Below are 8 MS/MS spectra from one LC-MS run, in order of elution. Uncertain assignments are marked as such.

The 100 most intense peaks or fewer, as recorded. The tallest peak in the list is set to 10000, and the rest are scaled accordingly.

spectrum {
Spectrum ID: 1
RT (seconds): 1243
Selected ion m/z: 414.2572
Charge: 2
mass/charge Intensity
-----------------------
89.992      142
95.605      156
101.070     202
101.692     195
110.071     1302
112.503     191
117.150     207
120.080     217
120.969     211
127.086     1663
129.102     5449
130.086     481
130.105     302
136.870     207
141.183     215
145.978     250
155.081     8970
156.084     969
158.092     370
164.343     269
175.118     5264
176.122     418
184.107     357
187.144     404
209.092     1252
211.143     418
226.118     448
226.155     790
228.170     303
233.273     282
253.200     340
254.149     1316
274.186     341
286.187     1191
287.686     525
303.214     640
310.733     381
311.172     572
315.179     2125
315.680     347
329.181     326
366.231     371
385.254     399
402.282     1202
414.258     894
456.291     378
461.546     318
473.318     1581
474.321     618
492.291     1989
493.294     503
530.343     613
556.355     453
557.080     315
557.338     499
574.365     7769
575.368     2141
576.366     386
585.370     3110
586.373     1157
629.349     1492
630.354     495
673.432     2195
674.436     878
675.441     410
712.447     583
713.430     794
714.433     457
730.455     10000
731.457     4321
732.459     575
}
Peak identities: 175.12 is y1 +R, 303.21 is y2 +K, 402.28 is y3 +V, 473.32 is y4 +A, 574.37 is y5 +T, 287.69 is y5^2, 673.43 is y6 +V, 730.46 is y7 +G, 155.08 is b2 +PG, 254.15 is b3 +V, 158.09 is y1-NH3, 286.19 is y2-NH3, 385.25 is y3-NH3, 456.29 is y4-NH3, 556.36 is y5-H2O, 557.34 is y5-NH3, 712.45 is y7-H2O, 713.43 is y7-NH3, 127.09 is a2, 226.16 is a3, 414.26 is precursor^2, 228.17 is internal-VK, 329.18 is internal-GVTA, 156.08 is b2 13C, 176.12 is y1 13C, 474.32 is y4 13C, 575.37 is y5 13C, 576.37 is y5 13C2, 674.44 is y6 13C, 675.44 is y6 13C2, 714.43 is y7-NH3 13C, 731.46 is y7 13C, 732.46 is y7 13C2
Shortlist:
1. PGVTAVKR [high, 99%]
Formula: C36H66N12O10
Protein's organism: Flavobacterium johnsoniae
Measured neutral mass: 826.500 Da
Cleavage: one end was not made by the enzyme

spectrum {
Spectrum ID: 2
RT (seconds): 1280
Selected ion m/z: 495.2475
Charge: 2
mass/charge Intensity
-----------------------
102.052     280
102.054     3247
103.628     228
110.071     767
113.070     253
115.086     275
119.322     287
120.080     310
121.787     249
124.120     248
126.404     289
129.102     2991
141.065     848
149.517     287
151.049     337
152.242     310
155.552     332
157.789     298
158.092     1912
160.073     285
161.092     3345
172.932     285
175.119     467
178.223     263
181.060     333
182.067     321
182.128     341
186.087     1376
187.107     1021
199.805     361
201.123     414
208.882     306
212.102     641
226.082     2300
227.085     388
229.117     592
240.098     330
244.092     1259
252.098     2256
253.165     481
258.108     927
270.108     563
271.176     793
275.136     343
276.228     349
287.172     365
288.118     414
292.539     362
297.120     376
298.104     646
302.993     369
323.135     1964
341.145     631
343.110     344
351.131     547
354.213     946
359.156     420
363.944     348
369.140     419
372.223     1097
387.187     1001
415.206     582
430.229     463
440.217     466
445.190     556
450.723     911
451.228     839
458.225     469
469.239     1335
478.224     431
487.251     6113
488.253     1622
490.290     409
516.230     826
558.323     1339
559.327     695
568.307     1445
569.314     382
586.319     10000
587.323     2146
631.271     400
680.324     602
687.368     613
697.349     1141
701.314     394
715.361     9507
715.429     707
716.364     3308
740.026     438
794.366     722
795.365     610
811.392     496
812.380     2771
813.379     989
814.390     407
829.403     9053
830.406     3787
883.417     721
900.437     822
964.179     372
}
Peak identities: 161.09 is y2 +AA, 275.14 is y3 +N, 271.18 is b3 +KAA, 372.22 is b4 +T, 487.25 is b5 +D, 586.32 is b6 +V, 715.36 is b7 +E, 829.40 is b8 +N, 415.21 is b8^2, 900.44 is b9 +A, 450.72 is b9^2, 258.11 is y3-NH3, 701.31 is y7-H2O, 182.13 is b2-H2O, 253.17 is b3-H2O, 354.21 is b4-H2O, 469.24 is b5-H2O, 568.31 is b6-H2O, 697.35 is b7-H2O, 811.39 is b8-H2O, 812.38 is b8-NH3, 883.42 is b9-NH3, 558.32 is a6, 687.37 is a7, 158.09 is internal-NA-CO, 186.09 is internal-NA, 201.12 is internal-VE-CO, 226.08 is internal-EN-H2O, 229.12 is internal-VE, 244.09 is internal-EN, 270.11 is internal-ATD-H2O, 288.12 is internal-ATD, 359.16 is internal-AATD, 387.19 is internal-ATDV, 445.19 is internal-TDVE, 102.05 is E immonium, 227.09 is internal-EN-H2O 13C, 451.23 is b9^2 13C, 488.25 is b5 13C, 559.33 is a6 13C, 569.31 is b6-H2O 13C, 587.32 is b6 13C, 716.36 is b7 13C, 813.38 is b8-NH3 13C, 814.39 is b8-NH3 13C2, 830.41 is b8 13C
Shortlist:
1. KAATDVENAA [high, 99%]
Formula: C40H68N12O17
Protein's organism: Flavobacterium johnsoniae
Measured neutral mass: 988.480 Da
Cleavage: one end was not made by the enzyme

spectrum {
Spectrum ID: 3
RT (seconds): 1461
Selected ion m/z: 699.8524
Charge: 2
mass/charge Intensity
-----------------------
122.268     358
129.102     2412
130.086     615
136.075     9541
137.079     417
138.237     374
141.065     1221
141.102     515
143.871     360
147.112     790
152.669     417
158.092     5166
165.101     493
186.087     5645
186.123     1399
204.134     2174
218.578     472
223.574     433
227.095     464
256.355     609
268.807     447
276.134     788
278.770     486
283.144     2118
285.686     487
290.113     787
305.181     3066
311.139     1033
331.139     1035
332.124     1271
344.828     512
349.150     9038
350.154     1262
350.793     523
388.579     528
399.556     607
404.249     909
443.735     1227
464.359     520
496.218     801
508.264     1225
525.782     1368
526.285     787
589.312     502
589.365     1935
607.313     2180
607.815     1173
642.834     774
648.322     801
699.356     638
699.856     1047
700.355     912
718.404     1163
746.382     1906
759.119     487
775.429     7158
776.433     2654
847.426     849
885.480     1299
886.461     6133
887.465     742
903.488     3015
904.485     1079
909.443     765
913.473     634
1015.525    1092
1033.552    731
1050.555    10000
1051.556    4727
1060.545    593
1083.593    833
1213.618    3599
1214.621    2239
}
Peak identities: 147.11 is y1 +K, 204.13 is y2 +G, 305.18 is y3 +T, 404.25 is y4 +V, 589.37 is y5 +K[+57.0215], 718.40 is y6 +E, 775.43 is y7 +G, 903.49 is y8 +Q, 1050.56 is y9 +F, 525.78 is y9^2, 1213.62 is y10 +Y, 607.31 is y10^2, 642.83 is y11^2 +A, 186.09 is b2 +NA, 349.15 is b3 +Y, 496.22 is b4 +F, 129.10 is y1-H2O, 130.09 is y1-NH3, 186.12 is y2-H2O, 885.48 is y8-H2O, 886.46 is y8-NH3, 443.74 is y8-NH3^2, 331.14 is b3-H2O, 332.12 is b3-NH3, 158.09 is a2, 699.86 is precursor^2, 276.13 is internal-FQ, 283.14 is internal-YF-CO, 311.14 is internal-YF, 136.08 is Y immonium, 137.08 is Y immonium 13C, 350.15 is b3 13C, 526.29 is y9^2 13C, 607.82 is y10^2 13C, 700.36 is precursor^2 13C, 776.43 is y7 13C, 887.47 is y8-NH3 13C, 904.49 is y8 13C, 1051.56 is y9 13C, 1214.62 is y10 13C
Shortlist:
1. NAYFQGEK[+57.0215]VTGK [medium, 75%]
Measured neutral mass: 1397.690 Da

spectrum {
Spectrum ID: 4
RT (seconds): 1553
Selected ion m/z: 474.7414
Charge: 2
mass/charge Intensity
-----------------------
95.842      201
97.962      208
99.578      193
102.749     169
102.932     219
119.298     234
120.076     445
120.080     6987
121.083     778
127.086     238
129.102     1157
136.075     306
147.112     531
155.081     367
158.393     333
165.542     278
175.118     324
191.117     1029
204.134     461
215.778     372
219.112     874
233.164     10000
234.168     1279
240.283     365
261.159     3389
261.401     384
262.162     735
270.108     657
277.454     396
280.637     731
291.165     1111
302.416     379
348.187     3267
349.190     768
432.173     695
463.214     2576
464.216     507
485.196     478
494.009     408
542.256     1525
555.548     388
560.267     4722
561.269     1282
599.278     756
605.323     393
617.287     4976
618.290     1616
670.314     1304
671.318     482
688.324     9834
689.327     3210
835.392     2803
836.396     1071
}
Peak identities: 147.11 is y1 +K, 204.13 is y2 +G, 291.17 is y3 +S, 348.19 is y4 +G, 463.21 is y5 +N[+0.9840], 560.27 is y6 +P, 280.64 is y6^2, 617.29 is y7 +G, 688.32 is y8 +A, 835.39 is y9 +F, 261.16 is b2 +IF, 129.10 is y1-H2O, 542.26 is y6-H2O, 599.28 is y7-H2O, 670.31 is y8-H2O, 233.16 is a2, 127.09 is internal-GP-CO, 155.08 is internal-GP, 191.12 is internal-FA-CO, 219.11 is internal-FA, 270.11 is internal-GPN[+0.9840], 120.08 is F immonium, 121.08 is F immonium 13C, 234.17 is a2 13C, 262.16 is b2 13C, 349.19 is y4 13C, 464.22 is y5 13C, 561.27 is y6 13C, 618.29 is y7 13C, 671.32 is y8-H2O 13C, 689.33 is y8 13C, 836.40 is y9 13C
Shortlist:
1. IFAGPN[+0.9840]GSGK [high, 99%]
Formula: C42H65N11O14
Protein's organism: Flavobacterium johnsoniae
Measured neutral mass: 947.468 Da

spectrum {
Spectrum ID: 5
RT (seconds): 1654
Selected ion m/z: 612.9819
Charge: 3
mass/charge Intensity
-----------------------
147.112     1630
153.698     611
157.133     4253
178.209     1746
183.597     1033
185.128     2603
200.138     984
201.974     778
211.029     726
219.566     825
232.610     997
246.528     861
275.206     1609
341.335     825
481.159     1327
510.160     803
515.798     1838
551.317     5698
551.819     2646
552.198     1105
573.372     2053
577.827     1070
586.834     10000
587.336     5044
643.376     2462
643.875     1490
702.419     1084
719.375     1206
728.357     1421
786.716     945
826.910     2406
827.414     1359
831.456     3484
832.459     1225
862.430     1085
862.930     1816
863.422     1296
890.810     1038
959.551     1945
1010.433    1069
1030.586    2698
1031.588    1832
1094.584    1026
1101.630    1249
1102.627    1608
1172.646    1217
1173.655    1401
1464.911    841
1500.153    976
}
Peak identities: 147.11 is y1 +K, 275.21 is y2 +K, 573.37 is y6, 702.42 is y7 +E, 831.46 is y8 +E, 959.55 is y9 +K, 1030.59 is y10 +A, 515.80 is y10^2, 1101.63 is y11 +A, 551.32 is y11^2, 586.83 is y12^2 +A, 643.38 is y13^2 +L, 826.91 is y16^2 +SEC[+47.9847], 862.43 is y17^2 +A, 185.13 is b2 +LA, 552.20 is b5 +SEC[+47.9847], 577.83 is y12-H2O^2, 157.13 is a2, 200.14 is internal-AK, 481.16 is internal-SEC[+47.9847]L, 551.82 is y11^2 13C, 587.34 is y12^2 13C, 643.88 is y13^2 13C, 827.41 is y16^2 13C, 832.46 is y8 13C, 862.93 is y17^2 13C, 1031.59 is y10 13C, 1102.63 is y11 13C
Shortlist:
1. LASEC[+47.9847]LAAAKEEGAAVKK [fairly high, 85%]
Formula: C76H133N21O29S
Protein's organism: Flavobacterium johnsoniae
Measured neutral mass: 1835.924 Da

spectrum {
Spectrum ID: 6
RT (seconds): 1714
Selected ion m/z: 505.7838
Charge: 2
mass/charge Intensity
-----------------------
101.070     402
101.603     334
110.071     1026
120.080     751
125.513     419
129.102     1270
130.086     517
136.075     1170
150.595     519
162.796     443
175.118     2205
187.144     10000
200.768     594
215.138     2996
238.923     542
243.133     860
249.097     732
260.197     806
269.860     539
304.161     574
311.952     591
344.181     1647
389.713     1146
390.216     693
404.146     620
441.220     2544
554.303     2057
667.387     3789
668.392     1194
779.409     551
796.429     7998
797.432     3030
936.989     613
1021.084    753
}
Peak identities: 175.12 is y1 +R, 304.16 is y2 +E, 441.22 is y3 +H, 554.30 is y4 +L, 667.39 is y5 +L, 796.43 is y6 +E, 215.14 is b2 +TL, 344.18 is b3 +E, 779.41 is y6-NH3, 389.71 is y6-H2O^2, 187.14 is a2, 243.13 is internal-LE, 110.07 is H immonium, 390.22 is y6-H2O^2 13C, 668.39 is y5 13C, 797.43 is y6 13C
Shortlist:
1. TLELLHER [high, 99%]
Formula: C44H75N13O14
Protein's organism: Flavobacterium johnsoniae
Measured neutral mass: 1009.553 Da
Cleavage: one end was not made by the enzyme

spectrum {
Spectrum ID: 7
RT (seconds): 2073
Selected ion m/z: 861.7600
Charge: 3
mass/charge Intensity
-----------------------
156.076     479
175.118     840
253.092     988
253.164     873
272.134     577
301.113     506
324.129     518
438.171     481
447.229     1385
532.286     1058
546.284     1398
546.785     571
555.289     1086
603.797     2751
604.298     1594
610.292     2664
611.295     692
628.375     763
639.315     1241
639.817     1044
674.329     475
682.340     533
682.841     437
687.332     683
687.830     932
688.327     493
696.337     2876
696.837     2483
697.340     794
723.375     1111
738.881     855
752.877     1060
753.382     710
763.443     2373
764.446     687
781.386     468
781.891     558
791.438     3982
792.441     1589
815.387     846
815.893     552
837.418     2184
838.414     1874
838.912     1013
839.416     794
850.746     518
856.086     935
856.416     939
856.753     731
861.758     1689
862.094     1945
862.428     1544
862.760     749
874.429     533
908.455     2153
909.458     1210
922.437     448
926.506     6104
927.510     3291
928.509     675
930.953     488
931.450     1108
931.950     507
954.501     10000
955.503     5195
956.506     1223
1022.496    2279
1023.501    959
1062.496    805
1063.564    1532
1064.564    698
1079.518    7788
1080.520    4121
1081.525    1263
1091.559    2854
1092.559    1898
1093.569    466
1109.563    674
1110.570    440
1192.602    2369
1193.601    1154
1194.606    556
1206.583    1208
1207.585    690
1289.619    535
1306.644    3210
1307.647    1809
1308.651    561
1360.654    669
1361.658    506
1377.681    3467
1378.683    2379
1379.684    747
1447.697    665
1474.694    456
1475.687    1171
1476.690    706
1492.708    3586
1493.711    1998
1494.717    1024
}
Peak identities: 175.12 is y1 +R, 447.23 is y4 +SAN, 610.29 is y5 +Y, 723.38 is y6 +I, 837.42 is y7 +N, 908.46 is y8 +A, 1022.50 is y9 +N, 1079.52 is y10 +G, 1192.60 is y11 +L, 1306.64 is y12 +N, 1377.68 is y13 +A, 1492.71 is y14 +N[+0.9840], 815.39 is y15^2 +H, 628.38 is b6, 791.44 is b7 +Y, 954.50 is b8 +Y, 1091.56 is b9 +H, 546.28 is b9^2, 1206.58 is b10 +N[+0.9840], 603.80 is b10^2, 639.32 is b11^2 +A, 696.34 is b12^2 +N, 752.88 is b13^2 +L, 781.39 is b14^2 +G, 930.95 is b17^2 +NAN, 272.13 is y2-NH3, 1062.50 is y10-NH3, 1289.62 is y12-NH3, 1360.65 is y13-NH3, 1474.69 is y14-H2O, 1475.69 is y14-NH3, 253.16 is b2-NH3, 687.33 is b12-H2O^2, 687.83 is b12-NH3^2, 922.44 is b17-NH3^2, 763.44 is a7, 926.51 is a8, 1063.56 is a9, 856.09 is precursor-NH3^3, 861.76 is precursor^3, 253.09 is internal-HN[+0.9840], 301.11 is internal-N[+0.9840]AN, 324.13 is internal-HN[+0.9840]A, 438.17 is internal-HN[+0.9840]AN, 546.79 is b9^2 13C, 604.30 is b10^2 13C, 611.30 is y5 13C, 639.82 is b11^2 13C, 688.33 is b12-NH3^2 13C, 696.84 is b12^2 13C, 697.34 is b12^2 13C2, 753.38 is b13^2 13C, 764.45 is a7 13C, 781.89 is b14^2 13C, 792.44 is b7 13C, 815.89 is y15^2 13C, 838.41 is y7 13C, 839.42 is y7 13C2, 856.42 is precursor-NH3^3 13C, 856.75 is precursor-NH3^3 13C2, 862.09 is precursor^3 13C, 862.43 is precursor^3 13C2, 862.76 is precursor^3 13C3, 909.46 is y8 13C, 927.51 is a8 13C, 928.51 is a8 13C2, 955.50 is b8 13C, 956.51 is b8 13C2, 1023.50 is y9 13C, 1064.56 is a9 13C, 1080.52 is y10 13C, 1081.53 is y10 13C2, 1092.56 is b9 13C, 1093.57 is b9 13C2, 1193.60 is y11 13C, 1194.61 is y11 13C2, 1207.59 is b10 13C, 1307.65 is y12 13C, 1308.65 is y12 13C2, 1361.66 is y13-NH3 13C, 1378.68 is y13 13C, 1379.68 is y13 13C2, 1476.69 is y14-NH3 13C, 1493.71 is y14 13C, 1494.72 is y14 13C2
Shortlist:
1. IRLTGSYYHN[+0.9840]ANLGNANIYSANR [high, 99%]
Formula: C112H171N35O36
Protein's organism: Flavobacterium johnsoniae
Measured neutral mass: 2582.258 Da

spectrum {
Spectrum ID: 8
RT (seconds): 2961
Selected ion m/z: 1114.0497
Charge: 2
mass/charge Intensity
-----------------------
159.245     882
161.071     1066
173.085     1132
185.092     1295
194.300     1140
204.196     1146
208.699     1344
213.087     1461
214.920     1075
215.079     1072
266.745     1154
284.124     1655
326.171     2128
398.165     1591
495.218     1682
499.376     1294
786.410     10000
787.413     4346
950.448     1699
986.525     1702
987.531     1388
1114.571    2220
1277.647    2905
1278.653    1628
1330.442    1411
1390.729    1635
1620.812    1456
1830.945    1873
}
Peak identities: 786.41 is y7, 986.53 is y9 +TV, 1277.65 is y11 +YQ, 1390.73 is y12 +L, 213.09 is b2 +[+26.0157]-DA, 284.12 is b3 +A, 398.17 is b4 +N, 495.22 is b5 +P, 950.45 is b9, 185.09 is a2, 326.17 is internal-PID, 787.41 is y7 13C, 987.53 is y9 13C, 1278.65 is y11 13C
Shortlist:
1. [+26.0157]-DAANPIDNLYQTVPSNDVVR [low, 40%]
Measured neutral mass: 2226.085 Da

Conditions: Taxonomy: Flavobacterium johnsoniae UW101. Sample details: strain: UW101; extract: SDS-PAGE gel bands, trypsin digest. Protease for the digest: trypsin. The peptides were measured on Orbitrap Fusion Lumos.